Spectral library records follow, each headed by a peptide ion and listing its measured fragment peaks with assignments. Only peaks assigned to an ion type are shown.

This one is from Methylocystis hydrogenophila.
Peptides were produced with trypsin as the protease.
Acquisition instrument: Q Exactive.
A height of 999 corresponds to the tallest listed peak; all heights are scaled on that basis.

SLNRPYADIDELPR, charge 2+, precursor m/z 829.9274
136.0755	55	Imm-Y
173.1283	144	a2
175.1190	313	y1
201.1231	132	b2
255.1454	352	y2-NH3
272.1720	218	y2
300.1565	49	internal-ADI
385.2557	367	y3
443.2723	51	a4
471.2675	356	b4
514.2988	999	y4
594.8011	63	y10++
742.4100	513	y6
857.4369	56	y7
917.4481	551	b8
928.4767	53	y8
1145.5588	787	b10
1188.5911	530	y10
1274.6039	331	b11
1387.6854	232	b12
Confidence in the match: near certain, 99%